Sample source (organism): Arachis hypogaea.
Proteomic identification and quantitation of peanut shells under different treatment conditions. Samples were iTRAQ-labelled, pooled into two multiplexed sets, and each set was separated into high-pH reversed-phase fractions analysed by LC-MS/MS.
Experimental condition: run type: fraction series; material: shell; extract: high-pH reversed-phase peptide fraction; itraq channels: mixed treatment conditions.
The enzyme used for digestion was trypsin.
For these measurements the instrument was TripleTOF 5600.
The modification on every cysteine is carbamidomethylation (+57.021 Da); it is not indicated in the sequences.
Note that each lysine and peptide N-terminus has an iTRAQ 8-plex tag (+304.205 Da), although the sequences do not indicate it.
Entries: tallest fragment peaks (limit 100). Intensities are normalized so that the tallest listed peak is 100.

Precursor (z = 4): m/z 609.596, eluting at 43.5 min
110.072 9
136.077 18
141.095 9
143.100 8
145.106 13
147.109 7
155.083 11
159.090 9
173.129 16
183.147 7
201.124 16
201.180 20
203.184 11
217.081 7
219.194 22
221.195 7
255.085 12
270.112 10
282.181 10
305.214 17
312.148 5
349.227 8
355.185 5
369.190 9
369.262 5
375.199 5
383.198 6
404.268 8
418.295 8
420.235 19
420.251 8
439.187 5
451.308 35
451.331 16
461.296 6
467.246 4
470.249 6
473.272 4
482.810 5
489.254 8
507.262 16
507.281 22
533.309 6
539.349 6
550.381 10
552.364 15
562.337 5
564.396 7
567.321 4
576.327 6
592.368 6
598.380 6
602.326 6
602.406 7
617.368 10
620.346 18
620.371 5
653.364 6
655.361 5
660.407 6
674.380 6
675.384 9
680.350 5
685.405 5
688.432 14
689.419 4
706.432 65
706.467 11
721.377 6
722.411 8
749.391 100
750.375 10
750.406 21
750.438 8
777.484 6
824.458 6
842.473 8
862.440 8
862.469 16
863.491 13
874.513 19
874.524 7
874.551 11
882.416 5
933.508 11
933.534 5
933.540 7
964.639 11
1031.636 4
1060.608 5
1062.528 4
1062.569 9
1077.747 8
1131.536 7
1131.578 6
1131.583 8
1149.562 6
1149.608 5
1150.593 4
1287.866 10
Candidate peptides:
#1 DSLEIAESLVSLPAPGTK, very strong
Modified residues: only the fixed ones
Chemical formula: C94[13C]14H183N25[15N]2O35
Monoisotopic mass: 2434.3780 Da
Backbone bonds with an ion: 13 of 17
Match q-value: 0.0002
Neutral mass: 2434.355 Da
Order taken from the database: L9-L12, P15-G16
Annotation: b1 420.24, y1 451.31, b2-H2O 489.25, b2 507.26, y2 552.36, a3 592.37, b3 620.35, y4-H2O 688.43, y4-NH3 689.42, y4 706.43, b4 749.39, y5 777.48, b5 862.47, y6 874.52, b6 933.51, b7 1062.57, b8-H2O 1131.58, b8 1149.61